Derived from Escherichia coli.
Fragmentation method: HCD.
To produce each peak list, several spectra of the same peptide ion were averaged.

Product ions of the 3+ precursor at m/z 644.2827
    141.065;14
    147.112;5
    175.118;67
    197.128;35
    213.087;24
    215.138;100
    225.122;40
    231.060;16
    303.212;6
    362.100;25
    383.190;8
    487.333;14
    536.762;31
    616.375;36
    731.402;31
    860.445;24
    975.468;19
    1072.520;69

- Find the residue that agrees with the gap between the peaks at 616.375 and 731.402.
  Measured gap 115.027 versus residue mass 115.027: a match to asparagine (N) with deamidation.

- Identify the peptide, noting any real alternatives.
  E(pyro)LGEM(ox)DDAPDEN(deam)EALKR
Estimated confidence: high, 99%
Not ruled out: none

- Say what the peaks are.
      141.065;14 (unassigned)
    147.112;5 (unassigned)
    175.118;67 (y1)
    197.128;35 (a2)
    213.087;24 (int(PD))
    215.138;100 (unassigned)
    225.122;40 (b2)
    231.060;16 (int(DD))
    303.212;6 (y2)
    362.100;25 (unassigned)
    383.190;8 (unassigned)
    487.333;14 (y4)
    536.762;31 (y9^2)
    616.375;36 (y5)
    731.402;31 (y6)
    860.445;24 (y7)
    975.468;19 (y8)
    1072.520;69 (y9)

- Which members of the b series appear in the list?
  b2.

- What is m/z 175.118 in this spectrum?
  That's y1 at m/z 175.118, in other words the last residue (R), charge 1+.

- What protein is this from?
  Lon protease (lon, P0A9M0), residues 240 to 256.